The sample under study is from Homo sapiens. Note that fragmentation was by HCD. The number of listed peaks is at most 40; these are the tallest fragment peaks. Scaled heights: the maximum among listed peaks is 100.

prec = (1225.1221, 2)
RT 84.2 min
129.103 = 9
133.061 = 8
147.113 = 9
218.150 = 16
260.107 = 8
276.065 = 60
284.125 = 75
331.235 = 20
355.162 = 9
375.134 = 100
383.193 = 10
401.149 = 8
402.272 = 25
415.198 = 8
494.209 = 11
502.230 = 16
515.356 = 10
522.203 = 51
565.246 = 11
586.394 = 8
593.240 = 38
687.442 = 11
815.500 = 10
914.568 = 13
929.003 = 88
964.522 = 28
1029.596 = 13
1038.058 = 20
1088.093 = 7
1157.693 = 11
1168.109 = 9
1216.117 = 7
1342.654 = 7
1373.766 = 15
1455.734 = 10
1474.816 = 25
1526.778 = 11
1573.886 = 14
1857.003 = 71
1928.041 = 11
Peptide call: N(deam)C(cam)VFAPADVTSEKDVQTALALAK 99%
Modifications: deamidation on N1 and carbamidomethylation on C2; Formula: C106H173N27O37S; Calculated mass: 2448.2206 Da; Share of listed intensity explained: 90%; Species: Homo sapiens; Observed mass: 2448.230 Da
Ions assigned:
- 147.11: y1
- 218.15: y2
- 331.24: y3
- 402.27: y4
- 515.36: y5
- 586.39: y6
- 687.44: y7
- 815.50: y8
- 914.57: y9
- 1029.60: y10
- 1157.69: y11
- 1373.77: y13
- 1474.82: y14
- 1573.89: y15
- 1857.00: y18
- 929.00: y18++
- 1928.04: y19
- 964.52: y19++
- 1038.06: y20++
- 276.07: b2
- 375.13: b3
- 522.20: b4
- 593.24: b5
- 129.10: y1-H2O
- 494.21: a4
- 565.25: a5
- 1216.12: parent-H2O++
- 260.11: int. C(cam)V
- 284.13: int. PAD
- 355.16: int. APAD
- 383.19: int. PADV